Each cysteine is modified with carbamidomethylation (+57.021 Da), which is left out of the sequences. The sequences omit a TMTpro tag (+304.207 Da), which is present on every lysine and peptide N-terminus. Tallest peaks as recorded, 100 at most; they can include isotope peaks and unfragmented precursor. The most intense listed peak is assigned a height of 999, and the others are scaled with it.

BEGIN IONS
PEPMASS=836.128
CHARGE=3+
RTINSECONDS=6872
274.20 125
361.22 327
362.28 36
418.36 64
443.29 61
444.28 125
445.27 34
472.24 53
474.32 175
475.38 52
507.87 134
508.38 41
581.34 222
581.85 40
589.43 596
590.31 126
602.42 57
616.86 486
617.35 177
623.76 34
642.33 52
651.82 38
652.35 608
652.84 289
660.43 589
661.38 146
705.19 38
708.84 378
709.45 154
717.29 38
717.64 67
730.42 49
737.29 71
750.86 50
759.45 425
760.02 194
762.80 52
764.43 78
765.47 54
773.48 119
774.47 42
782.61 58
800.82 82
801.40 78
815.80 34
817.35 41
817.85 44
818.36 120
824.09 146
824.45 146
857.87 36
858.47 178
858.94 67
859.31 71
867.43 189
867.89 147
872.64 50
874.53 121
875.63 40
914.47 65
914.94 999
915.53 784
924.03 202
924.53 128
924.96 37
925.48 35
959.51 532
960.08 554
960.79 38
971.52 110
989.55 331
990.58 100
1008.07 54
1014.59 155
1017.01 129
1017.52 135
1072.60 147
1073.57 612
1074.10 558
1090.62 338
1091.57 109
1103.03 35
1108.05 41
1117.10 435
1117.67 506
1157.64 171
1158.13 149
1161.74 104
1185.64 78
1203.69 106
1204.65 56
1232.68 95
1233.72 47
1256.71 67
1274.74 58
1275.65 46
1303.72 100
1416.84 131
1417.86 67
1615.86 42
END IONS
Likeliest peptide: LLADPEAFAALTDTLADLSVR (confident)
Modified residues: only the fixed ones
Calculated monoisotopic mass: 2505.3651 Da
Share of listed intensity explained: 64%
Backbone bonds with an ion: 15 of 20
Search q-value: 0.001
From protein: Adenine phosphoribosyltransferase (apt, A0A291Q492)
Protein positions: 34-54
Protein's organism: Streptomyces formicae
Neutral mass: 2505.362 Da
Peaks accounted for:
274.20  y_2+
361.22  y_3+
474.32  y_4+
589.43  y_5+
660.43  y_6+
773.48  y_7+
874.53  y_8+
989.55  y_9+
1090.62  y_10+
1203.69  y_11+
1274.74  y_12+
782.61  y_15++
418.36  b_1+
1014.59  b_7+
507.87  b_7++
1161.74  b_8+
581.34  b_8++
1232.68  b_9+
616.86  b_9++
1303.72  b_10+
652.35  b_10++
1416.84  b_11+
708.84  b_11++
759.45  b_12++
867.43  b_14++
924.03  b_15++
959.51  b_16++
1017.52  b_17++
1073.57  b_18++
1117.10  b_19++
642.33  y_6-H2O+
971.52  y_9-H2O+
1072.60  y_10-H2O+
1185.64  y_11-H2O+
1256.71  y_12-H2O+
858.47  b_14-H2O++
914.94  b_15-H2O++
1008.07  b_17-H2O++
1157.64  b_20-H2O++
362.28  y_3+ iso1
475.38  y_4+ iso1
590.31  y_5+ iso1
661.38  y_6+ iso1
774.47  y_7+ iso1
875.63  y_8+ iso1
990.58  y_9+ iso1
1091.57  y_10+ iso1
1204.65  y_11+ iso1
1233.72  b_9+ iso1
1275.65  y_12+ iso1
1417.86  b_11+ iso1

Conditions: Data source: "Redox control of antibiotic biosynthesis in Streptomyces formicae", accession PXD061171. Sample species: Streptomyces formicae. Conditions of this sample: material: whole-cell biomass; medium: SFM agar; time: 5 days growth. The proteins were cleaved with trypsin. The spectra come from Orbitrap Eclipse, and fragmentation was by CID. The fragment scans are low resolution (about ±0.5 m/z).